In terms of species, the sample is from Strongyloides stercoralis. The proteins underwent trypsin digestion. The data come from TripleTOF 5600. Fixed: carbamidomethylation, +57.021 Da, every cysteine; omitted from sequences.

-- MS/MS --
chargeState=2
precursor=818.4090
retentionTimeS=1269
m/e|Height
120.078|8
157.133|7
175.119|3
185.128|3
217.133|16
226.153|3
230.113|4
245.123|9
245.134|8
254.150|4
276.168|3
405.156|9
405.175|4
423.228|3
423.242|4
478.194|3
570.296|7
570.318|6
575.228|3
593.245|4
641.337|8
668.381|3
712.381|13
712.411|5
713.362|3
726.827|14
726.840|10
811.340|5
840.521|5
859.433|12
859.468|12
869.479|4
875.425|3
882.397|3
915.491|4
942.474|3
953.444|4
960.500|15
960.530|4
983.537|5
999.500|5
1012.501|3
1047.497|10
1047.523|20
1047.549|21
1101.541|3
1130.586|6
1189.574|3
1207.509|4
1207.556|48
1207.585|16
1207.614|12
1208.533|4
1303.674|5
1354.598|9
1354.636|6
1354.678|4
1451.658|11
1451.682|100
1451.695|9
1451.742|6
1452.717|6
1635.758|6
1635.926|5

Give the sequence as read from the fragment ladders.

In neutral form, the 2+ precursor at m/z 818.4090 has a mass of 1634.803 Da.

y ions: C-terminus first, starting mass water plus a proton (19.018):
y1 175.119: +156.101 = R
y2 276.168: +101.049 = T
y3 423.228: +147.060 = F
y4 570.296: +147.068 = F
y5 641.337: +71.041 = A
y6 712.381: +71.044 = A
y7 859.433: +147.052 = F
y8 960.500: +101.067 = T
y9 1047.523: +87.023 = S
y10 1207.556: +160.033 = C(+57.02)
y11 1354.636: +147.080 = F
y12 1451.682: +97.046 = P
From the last y ion to the whole peptide (MH+): 184.13 = tentatively A + L/I, order unknown

Sequence with mass gaps: {184.13}PFCSTFAAFFTR.

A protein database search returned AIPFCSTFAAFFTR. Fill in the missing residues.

AI weighs 184.121, for the gap of 184.13.
Peptide mass: 1634.792 Da (calculated).

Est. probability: 99%
Fragment assignments:
F immonium: 120.078
a2: 157.133
y1: 175.119
b2: 185.128
y2: 276.168
internal-PFC: 405.156
y3: 423.228
y4: 570.296
y5: 641.337
y6: 712.381
y7: 859.433
y8-H2O: 942.474
y8: 960.500
y9: 1047.523
y10: 1207.556
y11: 1354.636
y12: 1451.682